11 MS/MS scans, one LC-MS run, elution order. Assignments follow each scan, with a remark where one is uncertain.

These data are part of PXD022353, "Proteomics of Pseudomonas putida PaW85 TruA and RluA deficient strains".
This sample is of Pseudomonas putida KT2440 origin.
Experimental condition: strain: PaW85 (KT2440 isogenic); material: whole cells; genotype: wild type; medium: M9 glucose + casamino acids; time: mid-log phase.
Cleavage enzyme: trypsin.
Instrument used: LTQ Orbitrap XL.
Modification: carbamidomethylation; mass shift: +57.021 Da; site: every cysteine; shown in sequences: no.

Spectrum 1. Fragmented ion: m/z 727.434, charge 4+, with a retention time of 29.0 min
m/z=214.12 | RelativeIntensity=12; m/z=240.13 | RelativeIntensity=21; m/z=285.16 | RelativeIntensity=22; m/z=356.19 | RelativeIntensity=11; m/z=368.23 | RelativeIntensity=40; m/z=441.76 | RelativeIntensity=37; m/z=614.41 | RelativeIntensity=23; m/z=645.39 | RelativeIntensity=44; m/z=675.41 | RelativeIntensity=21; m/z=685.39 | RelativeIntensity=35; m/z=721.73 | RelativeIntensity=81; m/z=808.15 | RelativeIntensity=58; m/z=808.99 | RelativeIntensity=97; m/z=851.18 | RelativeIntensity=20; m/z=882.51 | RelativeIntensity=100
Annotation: 882.51 = y9 | 808.99 = y17++ | 808.15 = y26+++ | 645.39 = b15++ | 368.23 = int(AAKP) | 441.76 = y9++ | 285.16 = b4 | 675.41 = b23+++ | 240.13 = int(PAA) | 214.12 = b3 | 356.19 = b5
Proposed sequence: AAAAAKPAAKPAAKAPAAKPAAKPAATKAPAR selected as M+1 (confidence 60%)
Precursor neutral mass: 2905.707 Da (M+1 peak)

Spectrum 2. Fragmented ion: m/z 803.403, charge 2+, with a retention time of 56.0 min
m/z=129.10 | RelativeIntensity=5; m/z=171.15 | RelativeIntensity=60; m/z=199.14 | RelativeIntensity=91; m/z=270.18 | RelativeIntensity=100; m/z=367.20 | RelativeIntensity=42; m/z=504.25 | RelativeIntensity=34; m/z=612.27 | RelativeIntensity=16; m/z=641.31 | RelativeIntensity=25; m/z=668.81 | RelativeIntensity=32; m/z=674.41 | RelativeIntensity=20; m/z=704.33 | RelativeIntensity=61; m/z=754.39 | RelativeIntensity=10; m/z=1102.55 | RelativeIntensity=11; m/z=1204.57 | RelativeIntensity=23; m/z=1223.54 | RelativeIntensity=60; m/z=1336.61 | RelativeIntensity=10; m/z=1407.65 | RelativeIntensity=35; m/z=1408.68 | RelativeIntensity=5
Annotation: 270.18 = b3 | 199.14 = b2 | 704.33 = y12++ | 1223.54 = y10 | 171.15 = a2 | 367.20 = y3 | 1407.65 = y12 | 504.25 = y4 | 668.81 = y11++ | 641.31 = y5 | 612.27 = y10++ | 1102.55 = b10 | 1336.61 = y11 | 754.39 = y6 | 129.10 = y1-H2O
Proposed sequence: VVAIGDCHLHHYGK (confidence 50%) / VVAIDGCHLHHYGK (confidence 45%)
Another sequence also explains some of the peaks.
Precursor neutral mass: 1604.791 Da

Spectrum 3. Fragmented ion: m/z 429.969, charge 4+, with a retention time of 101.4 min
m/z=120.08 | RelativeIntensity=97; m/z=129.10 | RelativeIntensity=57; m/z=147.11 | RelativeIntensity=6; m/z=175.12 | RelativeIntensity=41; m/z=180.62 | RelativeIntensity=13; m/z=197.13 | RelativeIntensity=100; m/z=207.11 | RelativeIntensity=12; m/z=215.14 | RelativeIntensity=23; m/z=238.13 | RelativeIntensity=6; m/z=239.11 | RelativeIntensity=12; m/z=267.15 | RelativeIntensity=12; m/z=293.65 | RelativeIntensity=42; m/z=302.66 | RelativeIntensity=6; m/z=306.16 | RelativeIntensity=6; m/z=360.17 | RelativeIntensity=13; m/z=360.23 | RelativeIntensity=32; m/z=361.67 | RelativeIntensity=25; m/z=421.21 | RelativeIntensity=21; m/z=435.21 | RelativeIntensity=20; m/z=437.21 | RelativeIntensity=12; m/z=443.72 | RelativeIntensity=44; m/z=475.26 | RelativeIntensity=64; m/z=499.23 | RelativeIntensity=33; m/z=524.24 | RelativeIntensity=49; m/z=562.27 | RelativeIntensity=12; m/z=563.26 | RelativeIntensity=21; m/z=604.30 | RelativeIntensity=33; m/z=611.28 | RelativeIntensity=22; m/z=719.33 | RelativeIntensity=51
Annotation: 120.08 = F immonium | 475.26 = y4 | 129.10 = y1-H2O | 719.33 = y6 | 293.65 = y5-H2O++ | 604.30 = y5 | 360.23 = y3 | 215.14 = a2 | 180.62 = y3++ | 360.17 = y6++ | 239.11 = int(TH) | 562.27 = y10++ | 147.11 = y1 | 238.13 = y4++ | 302.66 = y5++
Proposed sequence: ELLTHGFTVDEN[Deamidated]GRK (confidence 90%)
Intensity explained: 53% | Source protein: Isoleucine--tRNA ligase (ileS, Q88Q92) | Species: Pseudomonas putida | Precursor neutral mass: 1715.847 Da | Order not shown by the fragments: E1-H5, G6-V9, G13-R14

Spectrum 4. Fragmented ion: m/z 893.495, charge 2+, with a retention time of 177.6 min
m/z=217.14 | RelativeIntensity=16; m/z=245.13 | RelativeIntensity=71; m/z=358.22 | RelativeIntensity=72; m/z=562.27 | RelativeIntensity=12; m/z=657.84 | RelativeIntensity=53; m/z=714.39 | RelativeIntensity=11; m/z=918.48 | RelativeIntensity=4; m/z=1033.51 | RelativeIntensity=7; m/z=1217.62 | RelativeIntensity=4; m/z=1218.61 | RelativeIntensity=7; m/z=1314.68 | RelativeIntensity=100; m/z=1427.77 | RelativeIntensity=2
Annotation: 1314.68 = y12 | 358.22 = b3 | 245.13 = b2 | 657.84 = y12++ | 217.14 = a2 | 562.27 = y5 | 714.39 = y13++ | 1033.51 = y9 | 918.48 = y8 | 1217.62 = y11 | 1427.77 = y13
Proposed sequence: MLIIPAIDLKDGACVR selected as M+1 (confidence 90%)
Intensity explained: 98% | Source protein: 1-(5-phosphoribosyl)-5-[(5-phosphoribosylamino)methylideneamino] imidazole-4-carboxamide isomerase (hisA, Q88R42) | Species: Pseudomonas putida | Precursor neutral mass: 1784.975 Da (M+1 peak) | Order not shown by the fragments: M1-L2, A6-I7, L9-D11, G12-R16

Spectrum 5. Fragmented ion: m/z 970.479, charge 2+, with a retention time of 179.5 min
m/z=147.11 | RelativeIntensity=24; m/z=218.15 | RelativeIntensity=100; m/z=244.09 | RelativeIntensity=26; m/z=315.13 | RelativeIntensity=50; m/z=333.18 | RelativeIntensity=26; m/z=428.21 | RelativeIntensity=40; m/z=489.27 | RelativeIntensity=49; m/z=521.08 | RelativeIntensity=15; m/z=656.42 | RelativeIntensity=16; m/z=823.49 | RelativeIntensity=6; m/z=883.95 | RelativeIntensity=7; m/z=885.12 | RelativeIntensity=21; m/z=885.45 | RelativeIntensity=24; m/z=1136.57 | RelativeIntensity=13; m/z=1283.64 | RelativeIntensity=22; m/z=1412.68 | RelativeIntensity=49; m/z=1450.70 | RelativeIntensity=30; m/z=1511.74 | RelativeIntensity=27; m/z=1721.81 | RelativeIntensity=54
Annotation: 218.15 = y2 | 1721.81 = b16 | 315.13 = b4 | 1412.68 = y12 | 489.27 = y5 | 428.21 = b5 | 1450.70 = b13 | 1511.74 = y13 | 244.09 = b3 | 333.18 = y3 | 147.11 = y1 | 1283.64 = y11 | 1136.57 = y10 | 883.95 = y16++
Proposed sequence: GDAALVEFTQRFDGVDAK selected as M+1 (confidence 99%)
Intensity explained: 86% | Source protein: Histidinol dehydrogenase (hisD, P59400) | Species: Pseudomonas putida | Precursor neutral mass: 1938.943 Da (M+1 peak) | Order not shown by the fragments: G1-D2, T9-D13, G14-V15

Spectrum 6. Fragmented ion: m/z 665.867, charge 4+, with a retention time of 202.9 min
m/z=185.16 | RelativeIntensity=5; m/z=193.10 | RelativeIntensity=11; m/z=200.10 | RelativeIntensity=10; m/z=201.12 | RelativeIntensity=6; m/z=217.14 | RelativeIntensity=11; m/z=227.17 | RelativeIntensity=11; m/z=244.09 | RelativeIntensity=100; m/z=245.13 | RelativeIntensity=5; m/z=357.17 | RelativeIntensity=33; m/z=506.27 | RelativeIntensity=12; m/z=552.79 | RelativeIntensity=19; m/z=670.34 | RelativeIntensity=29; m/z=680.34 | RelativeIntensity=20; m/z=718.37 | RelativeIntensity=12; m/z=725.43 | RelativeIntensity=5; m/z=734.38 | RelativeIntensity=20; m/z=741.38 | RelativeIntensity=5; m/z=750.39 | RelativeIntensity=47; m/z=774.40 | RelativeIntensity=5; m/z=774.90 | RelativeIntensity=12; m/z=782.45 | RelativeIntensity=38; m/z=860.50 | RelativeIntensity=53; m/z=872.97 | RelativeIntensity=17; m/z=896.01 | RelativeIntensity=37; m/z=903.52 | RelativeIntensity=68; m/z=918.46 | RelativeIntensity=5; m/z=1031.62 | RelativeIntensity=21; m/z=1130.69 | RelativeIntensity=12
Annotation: 244.09 = b2 | 903.52 = y8 | 860.50 = y16++ | 782.45 = y14++ | 896.01 = y17++ | 357.17 = b3 | 670.34 = b6 | 1031.62 = y9 | 1130.69 = y10 | 217.14 = int(PF-CO) | 227.17 = int(II) | 200.10 = int(AQ) | 725.43 = y13++ | 245.13 = int(PF) | 741.38 = b7
Proposed sequence: DQIIEAAQAGVNGYVVKPFTAQVLK selected as M+1 (confidence 90%)
Intensity explained: 70% | Source protein: Response regulator for chemotactic signal transduction (cheY, Q88EW2) | Species: Pseudomonas putida | Precursor neutral mass: 2659.439 Da (M+1 peak) | Order not shown by the fragments: D1-Q2, I4-A6, G10-V11, G13-V15, P18-K25

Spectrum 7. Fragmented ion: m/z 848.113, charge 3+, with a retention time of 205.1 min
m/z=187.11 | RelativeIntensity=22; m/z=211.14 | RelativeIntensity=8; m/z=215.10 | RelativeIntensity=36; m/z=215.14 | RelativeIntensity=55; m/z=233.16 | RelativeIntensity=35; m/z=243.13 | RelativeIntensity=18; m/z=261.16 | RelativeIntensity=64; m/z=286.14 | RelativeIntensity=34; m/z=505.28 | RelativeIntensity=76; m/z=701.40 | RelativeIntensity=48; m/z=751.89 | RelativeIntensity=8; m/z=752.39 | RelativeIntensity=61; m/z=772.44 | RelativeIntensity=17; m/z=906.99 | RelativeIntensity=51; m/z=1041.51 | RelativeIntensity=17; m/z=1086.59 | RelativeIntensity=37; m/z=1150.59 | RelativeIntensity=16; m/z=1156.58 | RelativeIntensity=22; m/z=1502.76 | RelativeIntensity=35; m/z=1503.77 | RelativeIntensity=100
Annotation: 215.14 = a2 | 701.40 = y6 | 1086.59 = y10 | 1156.58 = b11 | 243.13 = b2 | 772.44 = y7
Proposed sequence: EIMALADRANAWIADKAPWSLAK selected as M+1 (confidence 60%)
Precursor neutral mass: 2541.317 Da (M+1 peak)

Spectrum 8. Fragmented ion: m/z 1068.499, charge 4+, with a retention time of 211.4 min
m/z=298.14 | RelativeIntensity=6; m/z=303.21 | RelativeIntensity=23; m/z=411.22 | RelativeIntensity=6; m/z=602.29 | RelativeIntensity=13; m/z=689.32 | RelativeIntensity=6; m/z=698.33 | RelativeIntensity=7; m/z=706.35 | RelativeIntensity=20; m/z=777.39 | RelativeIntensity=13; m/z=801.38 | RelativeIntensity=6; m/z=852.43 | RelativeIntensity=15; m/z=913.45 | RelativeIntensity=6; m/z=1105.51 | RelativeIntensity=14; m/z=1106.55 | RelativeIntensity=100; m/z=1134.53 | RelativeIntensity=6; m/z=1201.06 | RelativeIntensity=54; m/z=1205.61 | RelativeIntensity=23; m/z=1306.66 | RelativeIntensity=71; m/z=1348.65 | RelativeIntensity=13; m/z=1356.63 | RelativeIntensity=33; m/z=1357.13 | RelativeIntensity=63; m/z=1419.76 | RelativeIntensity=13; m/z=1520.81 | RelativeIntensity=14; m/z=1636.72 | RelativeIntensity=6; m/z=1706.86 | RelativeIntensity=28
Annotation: 1357.13 = b26-NH3++ | 1201.06 = y19++ | 1356.63 = y22++ | 303.21 = y2 | 1636.72 = y12 | 411.22 = int(VPVD)
Proposed sequence: AGYTVDYVSPQGGYVPVDPHSLQMAPDLDWQWYDDKR selected as M+2 (confidence 55%) / AGYTVDYVSPEGGYVPVDPHSLQMAPDLDWQWYDDKR selected as M+1 (confidence 5%)
Another sequence also explains some of the peaks.
Precursor neutral mass: 4269.967 Da (M+2 peak)

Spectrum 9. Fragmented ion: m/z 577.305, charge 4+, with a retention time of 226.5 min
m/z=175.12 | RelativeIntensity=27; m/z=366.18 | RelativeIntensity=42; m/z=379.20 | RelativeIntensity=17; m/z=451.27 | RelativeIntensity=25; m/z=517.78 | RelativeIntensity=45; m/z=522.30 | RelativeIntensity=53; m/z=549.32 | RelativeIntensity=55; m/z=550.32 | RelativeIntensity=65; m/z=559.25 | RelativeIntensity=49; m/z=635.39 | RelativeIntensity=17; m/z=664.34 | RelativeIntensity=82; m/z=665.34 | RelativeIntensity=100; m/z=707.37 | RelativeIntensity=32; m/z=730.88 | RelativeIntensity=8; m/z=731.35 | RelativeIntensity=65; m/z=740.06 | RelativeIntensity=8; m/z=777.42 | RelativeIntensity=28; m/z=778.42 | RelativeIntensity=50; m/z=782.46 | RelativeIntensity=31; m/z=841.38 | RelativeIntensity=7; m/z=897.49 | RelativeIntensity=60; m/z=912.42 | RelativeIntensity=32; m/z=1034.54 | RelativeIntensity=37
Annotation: 665.34 = y11-NH3++ | 731.35 = b6 | 897.49 = y7 | 522.30 = y4 | 778.42 = y13-H2O++ | 517.78 = y8++ | 366.18 = b6++ | 1034.54 = y8 | 707.37 = y17+++ | 782.46 = y6 | 175.12 = y1 | 451.27 = y3 | 635.39 = y5 | 730.88 = y12++
Proposed sequence: SPNRFELNAQIHDFLAYLR selected as M+2 (confidence 98%)
Intensity explained: 63% | Source protein: Uncharacterized protein (PP_0695, Q88Q03) | Species: Pseudomonas putida | Precursor neutral mass: 2305.191 Da (M+2 peak) | Order not shown by the fragments: S1-P2, N3-E6, N8-I11, Y17-L18

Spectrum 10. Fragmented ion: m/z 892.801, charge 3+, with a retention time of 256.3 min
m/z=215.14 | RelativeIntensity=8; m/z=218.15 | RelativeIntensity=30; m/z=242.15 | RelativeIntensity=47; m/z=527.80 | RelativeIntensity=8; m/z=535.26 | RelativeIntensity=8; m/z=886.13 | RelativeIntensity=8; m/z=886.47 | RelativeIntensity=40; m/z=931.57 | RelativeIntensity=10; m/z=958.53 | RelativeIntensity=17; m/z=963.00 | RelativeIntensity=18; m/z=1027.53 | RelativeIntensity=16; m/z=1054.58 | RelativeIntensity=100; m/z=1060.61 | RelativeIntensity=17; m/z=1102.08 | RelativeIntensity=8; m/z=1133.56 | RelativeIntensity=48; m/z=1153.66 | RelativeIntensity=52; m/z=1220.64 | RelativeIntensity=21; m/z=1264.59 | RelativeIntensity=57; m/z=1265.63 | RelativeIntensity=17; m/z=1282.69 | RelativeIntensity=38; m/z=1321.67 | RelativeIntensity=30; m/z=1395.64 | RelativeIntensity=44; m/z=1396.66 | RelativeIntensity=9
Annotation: 1054.58 = b9 | 1153.66 = b10 | 242.15 = int(QL) | 886.47 = prec-NH3+++ | 1282.69 = b11 | 218.15 = y2 | 1321.67 = y11 | 1220.64 = y10 | 1060.61 = y9 | 931.57 = y8 | 215.14 = int(LT) | 527.80 = b9++ | 886.13 = prec-H2O+++
Proposed sequence: RLVQLTLDDVEATCELMDKLLAK selected as M+2 (confidence 90%)
Intensity explained: 63% | Source protein: DNA topoisomerase 4 subunit B (parE, Q88DB2) | Species: Pseudomonas putida | Precursor neutral mass: 2675.381 Da (M+2 peak) | Order not shown by the fragments: R1-D9, L16-L21, A22-K23

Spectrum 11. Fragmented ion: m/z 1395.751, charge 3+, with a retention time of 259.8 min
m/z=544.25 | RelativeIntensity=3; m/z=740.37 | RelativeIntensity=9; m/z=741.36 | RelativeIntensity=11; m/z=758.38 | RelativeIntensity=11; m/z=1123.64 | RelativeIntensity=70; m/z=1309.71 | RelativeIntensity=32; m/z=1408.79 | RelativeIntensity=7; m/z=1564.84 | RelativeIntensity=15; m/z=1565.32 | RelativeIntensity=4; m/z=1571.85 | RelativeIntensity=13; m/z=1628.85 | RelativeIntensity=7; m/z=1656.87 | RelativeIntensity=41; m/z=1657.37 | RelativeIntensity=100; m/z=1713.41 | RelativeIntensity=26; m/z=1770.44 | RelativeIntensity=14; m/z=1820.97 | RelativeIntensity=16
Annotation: 1657.37 = y28++ isotope | 1123.64 = y10 | 1656.87 = y28++ | 1309.71 = y11 | 1713.41 = y29++ | 1571.85 = y13 | 758.38 = b7 | 741.36 = b7-NH3 | 740.37 = b7-H2O | 1408.79 = y12 | 544.25 = b5
Proposed sequence: MNINATLIGQSVAFLIFVLFCMKYVWPPVITALQER selected as M+2 (confidence 55%)
Precursor neutral mass: 4184.231 Da (M+2 peak)